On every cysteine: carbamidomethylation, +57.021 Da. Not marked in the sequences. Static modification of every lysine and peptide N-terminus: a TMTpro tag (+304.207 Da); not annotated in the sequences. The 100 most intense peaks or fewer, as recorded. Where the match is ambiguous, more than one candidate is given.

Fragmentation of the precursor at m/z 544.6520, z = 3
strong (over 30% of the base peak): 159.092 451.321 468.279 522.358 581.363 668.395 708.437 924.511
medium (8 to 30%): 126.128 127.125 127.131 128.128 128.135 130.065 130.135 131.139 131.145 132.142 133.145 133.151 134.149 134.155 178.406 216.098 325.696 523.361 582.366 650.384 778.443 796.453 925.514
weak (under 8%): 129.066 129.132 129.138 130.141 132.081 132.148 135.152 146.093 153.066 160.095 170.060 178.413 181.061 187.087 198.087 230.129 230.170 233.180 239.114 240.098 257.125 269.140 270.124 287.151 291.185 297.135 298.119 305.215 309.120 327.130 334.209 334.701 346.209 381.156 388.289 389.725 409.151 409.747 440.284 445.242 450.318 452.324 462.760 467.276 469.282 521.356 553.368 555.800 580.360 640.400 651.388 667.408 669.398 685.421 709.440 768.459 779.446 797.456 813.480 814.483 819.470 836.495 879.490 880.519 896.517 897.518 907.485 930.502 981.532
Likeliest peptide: YLSQQWAK
Conf.: very strong, 99%
Chemical formula: C64[13C]14H120N14[15N]4O19
Calculated mass: 1630.9328 Da
Share of listed intensity explained: 82%
Bonds covered: 7 of 7
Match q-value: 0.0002
Protein match: General transcription factor IIF subunit 2 (GTF2F2, P13984)
Organism: Homo sapiens
Neutral mass: 1630.934 Da
Order not shown by the fragments: none
What each peak is:
* 451.321 = y1
* 522.358 = y2
* 708.437 = y3
* 836.495 = y4
* 468.279 = b1
* 581.363 = b2
* 668.395 = b3
* 796.453 = b4
* 924.511 = b5
* 346.209 = y3-NH3^2+
* 819.470 = y4-NH3
* 650.384 = b3-H2O
* 778.443 = b4-H2O
* 907.485 = b5-NH3
* 440.284 = a1
* 553.368 = a2
* 640.400 = a3
* 768.459 = a4
* 896.517 = a5
* 198.087 = SQ-H2O internal
* 216.098 = SQ internal
* 257.125 = QQ internal
* 159.092 = immonium W
* 305.215 = intact tag
* 126.128 = reporter ion
* 127.125 = reporter ion
* 127.131 = reporter ion
* 128.128 = reporter ion
* 128.135 = reporter ion
* 129.132 = reporter ion
* 129.138 = reporter ion
* 130.135 = reporter ion
* 130.141 = reporter ion
* 131.139 = reporter ion
* 131.145 = reporter ion
* 132.142 = reporter ion
* 132.148 = reporter ion
* 133.145 = reporter ion
* 133.151 = reporter ion
* 134.149 = reporter ion
* 134.155 = reporter ion
* 135.152 = reporter ion
* 160.095 = immonium W M+1
* 452.324 = y1 M+1
* 469.282 = b1 M+1
* 523.361 = y2 M+1
* 582.366 = b2 M+1
* 651.388 = b3-H2O M+1
* 669.398 = b3 M+1
* 709.440 = y3 M+1
* 779.446 = b4-H2O M+1
* 797.456 = b4 M+1
* 897.518 = a5 M+1
* 925.514 = b5 M+1

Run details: The sample was obtained from Homo sapiens. Sample conditions: strain: HCT116; material: cell lysate; extract: soluble fraction after 48-58 °C heat gradient; multiplexed treatments: water control, O-acetyl-ADP-ribose, ADP-ribose, nicotinamide, NAD, AMP (1 mM each). Protein digestion was performed with trypsin. Measured on Orbitrap Fusion Lumos (HCD).